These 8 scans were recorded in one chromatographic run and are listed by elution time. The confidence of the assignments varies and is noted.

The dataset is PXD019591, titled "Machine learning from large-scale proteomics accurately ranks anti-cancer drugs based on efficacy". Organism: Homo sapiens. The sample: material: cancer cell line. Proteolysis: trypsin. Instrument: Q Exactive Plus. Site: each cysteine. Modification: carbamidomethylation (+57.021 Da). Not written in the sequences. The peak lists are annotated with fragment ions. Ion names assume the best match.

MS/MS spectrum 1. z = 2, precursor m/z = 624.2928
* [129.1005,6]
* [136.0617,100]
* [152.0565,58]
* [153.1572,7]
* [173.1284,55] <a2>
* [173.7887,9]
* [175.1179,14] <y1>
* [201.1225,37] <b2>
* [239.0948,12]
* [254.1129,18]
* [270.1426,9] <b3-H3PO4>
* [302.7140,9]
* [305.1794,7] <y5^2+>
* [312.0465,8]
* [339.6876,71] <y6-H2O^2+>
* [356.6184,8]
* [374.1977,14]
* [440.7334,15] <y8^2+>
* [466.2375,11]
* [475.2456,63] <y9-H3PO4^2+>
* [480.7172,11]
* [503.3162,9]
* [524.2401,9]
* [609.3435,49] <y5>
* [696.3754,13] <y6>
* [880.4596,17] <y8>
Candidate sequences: {"SLS[Phospho]PSSPHTVR": "99%"}
Species: Homo sapiens
Stretches of unproven order: S1-L2, P4-S5, P7-V10

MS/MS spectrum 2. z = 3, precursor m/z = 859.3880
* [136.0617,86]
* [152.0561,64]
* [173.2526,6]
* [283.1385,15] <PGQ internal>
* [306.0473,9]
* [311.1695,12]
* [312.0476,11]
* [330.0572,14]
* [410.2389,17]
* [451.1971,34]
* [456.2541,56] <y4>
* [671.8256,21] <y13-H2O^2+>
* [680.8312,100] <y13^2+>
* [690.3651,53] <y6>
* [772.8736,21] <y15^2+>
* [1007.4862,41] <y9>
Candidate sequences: {"EPRPNSSPS[Phospho]PSPGQASETPHPRPS": "25%", "EPRPNSS[Phospho]PSPSPGQASETPHPRPS": "25%", "EPRPNS[Phospho]SPSPSPGQASETPHPRPS": "5%"}
Too few site-determining ions to place the modification firmly.

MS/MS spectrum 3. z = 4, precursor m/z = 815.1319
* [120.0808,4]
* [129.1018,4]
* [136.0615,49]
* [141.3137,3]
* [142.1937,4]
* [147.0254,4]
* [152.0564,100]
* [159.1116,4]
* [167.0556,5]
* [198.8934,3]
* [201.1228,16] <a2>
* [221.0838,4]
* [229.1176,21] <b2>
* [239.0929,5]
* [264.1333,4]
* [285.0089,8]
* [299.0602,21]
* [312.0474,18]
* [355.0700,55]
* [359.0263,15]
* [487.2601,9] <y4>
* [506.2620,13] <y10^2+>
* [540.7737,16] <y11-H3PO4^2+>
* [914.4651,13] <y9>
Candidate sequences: {"VESGDPSLHPPPSPGTPSATPAS[Phospho]PPASATPSQR": "50%"}

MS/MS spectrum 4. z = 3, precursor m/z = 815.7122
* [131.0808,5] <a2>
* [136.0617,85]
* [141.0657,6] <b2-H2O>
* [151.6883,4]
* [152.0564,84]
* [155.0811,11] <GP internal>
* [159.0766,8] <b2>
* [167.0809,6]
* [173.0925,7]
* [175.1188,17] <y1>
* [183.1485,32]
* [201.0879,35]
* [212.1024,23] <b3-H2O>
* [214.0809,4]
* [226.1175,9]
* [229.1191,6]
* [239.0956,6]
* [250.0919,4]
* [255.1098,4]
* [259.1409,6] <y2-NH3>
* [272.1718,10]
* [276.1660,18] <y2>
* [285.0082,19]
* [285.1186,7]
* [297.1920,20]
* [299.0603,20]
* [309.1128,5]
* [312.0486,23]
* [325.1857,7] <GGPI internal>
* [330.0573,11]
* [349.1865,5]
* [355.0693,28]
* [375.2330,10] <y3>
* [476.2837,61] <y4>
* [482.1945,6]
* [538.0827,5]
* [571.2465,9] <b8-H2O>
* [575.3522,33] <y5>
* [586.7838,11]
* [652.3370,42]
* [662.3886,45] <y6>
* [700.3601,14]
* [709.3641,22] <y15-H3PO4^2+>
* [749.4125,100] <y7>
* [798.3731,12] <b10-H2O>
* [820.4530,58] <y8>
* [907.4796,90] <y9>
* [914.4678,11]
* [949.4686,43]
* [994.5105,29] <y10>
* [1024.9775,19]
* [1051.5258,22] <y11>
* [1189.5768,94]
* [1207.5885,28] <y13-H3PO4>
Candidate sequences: {"ASASGSGAQVGGPISS[Phospho]GSSASSVTVTR": "50%", "ASASGSGAQVGGPIS[Phospho]SGSSASSVTVTR": "45%"}
Too few site-determining ions to place the modification firmly.
Species: Homo sapiens

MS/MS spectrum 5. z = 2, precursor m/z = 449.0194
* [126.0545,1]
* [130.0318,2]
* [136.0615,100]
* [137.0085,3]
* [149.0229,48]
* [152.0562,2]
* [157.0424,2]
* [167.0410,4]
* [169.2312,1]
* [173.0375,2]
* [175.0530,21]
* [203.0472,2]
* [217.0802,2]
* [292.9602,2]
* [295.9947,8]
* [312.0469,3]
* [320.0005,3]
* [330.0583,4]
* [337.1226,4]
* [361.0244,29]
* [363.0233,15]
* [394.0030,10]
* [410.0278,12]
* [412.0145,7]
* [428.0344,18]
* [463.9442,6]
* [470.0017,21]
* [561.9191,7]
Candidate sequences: unknown

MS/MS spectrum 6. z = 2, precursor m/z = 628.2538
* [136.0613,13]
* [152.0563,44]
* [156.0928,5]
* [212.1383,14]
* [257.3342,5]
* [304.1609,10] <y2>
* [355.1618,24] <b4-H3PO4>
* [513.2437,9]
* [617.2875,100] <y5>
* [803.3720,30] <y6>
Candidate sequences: {"GS[Phospho]LDWPSEER": "85%"}
Species: Homo sapiens
Stretches of unproven order: G1-D4, P6-E8, E9-R10

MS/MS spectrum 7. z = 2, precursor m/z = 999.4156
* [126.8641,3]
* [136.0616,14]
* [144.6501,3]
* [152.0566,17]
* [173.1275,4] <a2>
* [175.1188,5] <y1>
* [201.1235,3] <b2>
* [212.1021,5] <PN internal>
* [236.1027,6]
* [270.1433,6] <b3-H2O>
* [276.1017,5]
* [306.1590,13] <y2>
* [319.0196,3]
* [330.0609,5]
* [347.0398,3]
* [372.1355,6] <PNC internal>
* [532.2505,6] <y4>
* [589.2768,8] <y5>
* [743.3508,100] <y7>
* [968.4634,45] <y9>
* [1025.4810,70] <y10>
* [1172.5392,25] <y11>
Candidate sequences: {"SLSS[Phospho]PNCFGPQPGGPEMR": "60%", "SLS[Phospho]SPNCFGPQPGGPEMR": "35%"}
Too few site-determining ions to place the modification firmly.
Species: Homo sapiens

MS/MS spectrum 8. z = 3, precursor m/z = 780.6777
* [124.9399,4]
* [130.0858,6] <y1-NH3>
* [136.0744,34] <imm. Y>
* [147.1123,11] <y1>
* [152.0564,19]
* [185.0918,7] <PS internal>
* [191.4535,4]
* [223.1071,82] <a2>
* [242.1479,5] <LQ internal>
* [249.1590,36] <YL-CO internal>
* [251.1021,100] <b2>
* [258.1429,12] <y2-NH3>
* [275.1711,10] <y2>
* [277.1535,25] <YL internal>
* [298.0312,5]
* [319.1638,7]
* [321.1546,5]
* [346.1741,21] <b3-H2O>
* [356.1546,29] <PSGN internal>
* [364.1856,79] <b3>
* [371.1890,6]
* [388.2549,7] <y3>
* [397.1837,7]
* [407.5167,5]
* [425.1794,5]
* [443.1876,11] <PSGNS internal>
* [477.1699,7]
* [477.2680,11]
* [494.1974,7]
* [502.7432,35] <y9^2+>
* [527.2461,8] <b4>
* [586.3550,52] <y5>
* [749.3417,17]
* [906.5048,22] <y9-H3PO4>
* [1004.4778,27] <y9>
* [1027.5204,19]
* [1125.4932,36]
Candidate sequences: {"SYLYLS[Phospho]PSGNSSPPGS[Phospho]PTLQK": "50%", "SYLYLSPSGNSS[Phospho]PPGS[Phospho]PTLQK": "20%", "SYLYLSPS[Phospho]GNSSPPGS[Phospho]PTLQK": "10%", "SYLYLSPSGNS[Phospho]SPPGS[Phospho]PTLQK": "5%"}
Too few site-determining ions to place the modification firmly.
Species: Homo sapiens